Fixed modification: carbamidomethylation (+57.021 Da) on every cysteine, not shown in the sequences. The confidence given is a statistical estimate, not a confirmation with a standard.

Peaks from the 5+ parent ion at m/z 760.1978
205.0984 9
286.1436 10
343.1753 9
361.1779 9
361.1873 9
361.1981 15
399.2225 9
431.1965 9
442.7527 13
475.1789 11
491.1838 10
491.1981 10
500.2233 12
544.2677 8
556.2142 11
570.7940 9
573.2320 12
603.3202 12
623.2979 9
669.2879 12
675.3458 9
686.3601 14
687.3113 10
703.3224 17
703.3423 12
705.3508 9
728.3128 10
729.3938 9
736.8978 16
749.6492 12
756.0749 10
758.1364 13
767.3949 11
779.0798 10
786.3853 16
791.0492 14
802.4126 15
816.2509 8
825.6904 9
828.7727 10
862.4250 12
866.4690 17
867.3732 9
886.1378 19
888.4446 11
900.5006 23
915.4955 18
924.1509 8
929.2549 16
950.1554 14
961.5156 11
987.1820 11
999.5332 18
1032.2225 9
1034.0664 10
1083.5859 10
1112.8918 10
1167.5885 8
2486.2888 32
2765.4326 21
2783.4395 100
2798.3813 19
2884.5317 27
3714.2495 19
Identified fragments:
361.1873 internal-NFV
361.1981 y2
399.2225 internal-IVEG
431.1965 internal-EGLM
675.3458 a6
703.3423 b6
729.3938 y6-NH3
756.0749 y21^3
802.4126 b7
828.7727 y23^3
866.4690 y24^3
900.5006 y8
915.4955 b8
961.5156 y27^3
1032.2225 y29^3
2765.4326 b26-NH3
2783.4395 y26
Possible peptides:
#1 VINDNFVIVEGLMSTVHAITATQKTVDGPSGKLWR [0.90]
Modified residues: none | Chemical formula: C169H274N46O51S | Calculated monoisotopic mass: 3795.9982 Da | Precursor mass error: -12.0 ppm | Bond coverage: 9 of 34 | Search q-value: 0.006 | Measured neutral mass: 3795.953 Da

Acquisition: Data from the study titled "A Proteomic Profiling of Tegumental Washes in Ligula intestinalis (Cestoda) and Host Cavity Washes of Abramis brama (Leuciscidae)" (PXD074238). The study characterises the host–parasite interface between Ligula intestinalis plerocercoids and their fish host, the common bream. Proteomes of tegumental washes from the parasite surface and of body cavity washes from infected and uninfected bream were compared, with each sample run in duplicate. Conditions of this sample: extract: PBS wash with protease inhibitors. The digestion used trypsin. These spectra were measured on timsTOF Pro.